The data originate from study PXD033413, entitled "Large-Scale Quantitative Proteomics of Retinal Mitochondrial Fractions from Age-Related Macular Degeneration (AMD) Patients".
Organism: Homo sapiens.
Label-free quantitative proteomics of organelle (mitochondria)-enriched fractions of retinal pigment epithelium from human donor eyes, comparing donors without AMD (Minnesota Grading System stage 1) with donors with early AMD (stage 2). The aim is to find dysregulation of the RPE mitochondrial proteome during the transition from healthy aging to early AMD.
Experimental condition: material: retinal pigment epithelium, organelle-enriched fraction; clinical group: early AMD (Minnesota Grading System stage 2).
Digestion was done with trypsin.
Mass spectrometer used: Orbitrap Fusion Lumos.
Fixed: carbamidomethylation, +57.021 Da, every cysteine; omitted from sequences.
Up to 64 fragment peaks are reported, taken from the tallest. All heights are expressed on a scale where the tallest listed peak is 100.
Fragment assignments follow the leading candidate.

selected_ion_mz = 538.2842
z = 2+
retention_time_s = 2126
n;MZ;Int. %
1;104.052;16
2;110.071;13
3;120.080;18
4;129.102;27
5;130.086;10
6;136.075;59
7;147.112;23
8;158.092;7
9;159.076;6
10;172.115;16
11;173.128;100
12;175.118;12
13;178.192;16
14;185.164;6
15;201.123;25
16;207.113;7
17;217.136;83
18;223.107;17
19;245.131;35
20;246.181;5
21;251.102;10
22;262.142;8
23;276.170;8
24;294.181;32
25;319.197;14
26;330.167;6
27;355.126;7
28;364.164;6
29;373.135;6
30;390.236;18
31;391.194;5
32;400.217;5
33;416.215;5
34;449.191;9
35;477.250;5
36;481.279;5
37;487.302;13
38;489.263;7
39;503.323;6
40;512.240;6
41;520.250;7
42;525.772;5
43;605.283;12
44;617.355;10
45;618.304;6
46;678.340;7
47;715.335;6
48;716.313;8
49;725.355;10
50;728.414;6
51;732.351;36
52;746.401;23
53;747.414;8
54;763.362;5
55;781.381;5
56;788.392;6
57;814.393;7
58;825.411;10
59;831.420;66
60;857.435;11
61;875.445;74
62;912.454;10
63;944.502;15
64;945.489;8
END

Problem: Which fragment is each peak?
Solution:
ion	m/z
y1+ +K	147.112
y3+ +TA	319.197
y4+ +A	390.236
y5+ +L	503.323
y6+ +N	617.355
y7+ +E	746.401
y8+ +E	875.445
b2+ +SL	201.123
b3+ +E	330.167
y1-H2O+	129.102
y1-NH3+	130.086
y8-H2O+	857.435
a2+	173.128
EEN-H2O internal	355.126
EEN internal	373.135
NLAT internal	400.217

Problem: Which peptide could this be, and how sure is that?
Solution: SLEENLATAK
Conf.: 99%
Also possible: none in contention